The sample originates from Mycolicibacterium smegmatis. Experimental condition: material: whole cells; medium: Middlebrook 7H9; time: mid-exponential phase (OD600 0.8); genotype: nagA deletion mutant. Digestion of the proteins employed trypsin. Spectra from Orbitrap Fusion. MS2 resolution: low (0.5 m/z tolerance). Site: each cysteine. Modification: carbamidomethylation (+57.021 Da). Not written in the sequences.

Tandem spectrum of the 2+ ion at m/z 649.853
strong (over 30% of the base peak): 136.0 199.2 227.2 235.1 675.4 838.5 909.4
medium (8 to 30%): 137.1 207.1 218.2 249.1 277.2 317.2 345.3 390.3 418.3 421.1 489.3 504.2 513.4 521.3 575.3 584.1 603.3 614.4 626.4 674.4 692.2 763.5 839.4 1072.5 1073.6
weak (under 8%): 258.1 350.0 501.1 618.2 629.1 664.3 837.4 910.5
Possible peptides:
1) LLYAYGEATVAK (prob. 99%)
Elemental formula: C61H95N13O18 | Theoretical neutral mass: 1297.6918 Da | Matched intensity: 67% | Backbone bonds with an ion: 9 of 11 | Protein: Propionyl-CoA carboxylase beta chain (MSMEG_1813, A0QTE7) | Position in protein: 406-417 | Protein's organism: Mycolicibacterium smegmatis | Residues whose order the peaks leave open: A11-K12
Marked peaks: 199.2: a2+; 136.0: immonium Y; 227.2: b2+; 838.5: y8+; 675.4: y7+; 909.4: y9+; 1072.5: y10+; 418.3: y4+; 839.4: y8+ iso1; 218.2: y2+; 390.3: b3+; 489.3: y5+; 1073.6: y10+ iso1; 317.2: y3+; 910.5: y9+ iso1; 618.2: y6+; 664.3: b6-NH3+